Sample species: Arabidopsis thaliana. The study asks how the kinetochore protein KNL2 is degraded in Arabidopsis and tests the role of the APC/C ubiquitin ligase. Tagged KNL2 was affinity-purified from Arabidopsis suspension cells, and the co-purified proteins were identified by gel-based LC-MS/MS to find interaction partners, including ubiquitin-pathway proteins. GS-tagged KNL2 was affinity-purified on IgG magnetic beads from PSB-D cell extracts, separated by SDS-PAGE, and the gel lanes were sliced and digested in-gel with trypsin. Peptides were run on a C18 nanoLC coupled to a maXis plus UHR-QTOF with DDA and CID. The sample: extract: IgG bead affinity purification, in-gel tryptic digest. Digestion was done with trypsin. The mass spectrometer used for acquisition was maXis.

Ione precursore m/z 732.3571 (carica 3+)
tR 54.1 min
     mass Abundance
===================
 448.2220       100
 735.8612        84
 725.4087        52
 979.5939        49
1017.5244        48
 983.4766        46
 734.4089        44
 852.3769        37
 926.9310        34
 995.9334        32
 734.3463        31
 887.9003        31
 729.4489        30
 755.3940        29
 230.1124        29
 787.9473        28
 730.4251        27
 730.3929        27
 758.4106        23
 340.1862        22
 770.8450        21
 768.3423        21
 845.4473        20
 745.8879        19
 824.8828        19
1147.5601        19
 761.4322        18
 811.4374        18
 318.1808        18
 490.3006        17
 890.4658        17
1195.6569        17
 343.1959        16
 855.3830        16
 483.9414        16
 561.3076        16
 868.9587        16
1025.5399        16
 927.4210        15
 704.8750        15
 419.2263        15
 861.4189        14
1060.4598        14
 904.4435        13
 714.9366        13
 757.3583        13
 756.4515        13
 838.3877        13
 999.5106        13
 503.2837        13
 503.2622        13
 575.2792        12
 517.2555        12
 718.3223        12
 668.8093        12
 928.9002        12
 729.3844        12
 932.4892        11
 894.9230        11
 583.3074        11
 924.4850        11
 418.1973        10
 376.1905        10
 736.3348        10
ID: TQIGFITYDSTLHFYNM(ox)K (prob. 0.90)
PTMs: oxidation on M17 | Theoretical neutral mass: 2194.0405 Da | Error: +4.1 ppm | Matched intensity: 15% | Cleavages seen: 8 of 17 | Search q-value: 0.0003 | Measured neutral mass: 2194.049 Da
What each peak is: 983.4766 (y16^2), 926.9310 (y15^2), 230.1124 (b2), 768.3423 (y12^2), 824.8828 (y13^2), 761.4322 (b7), 343.1959 (b3), 855.3830 (y6), 718.3223 (y5), 924.4850 (b8)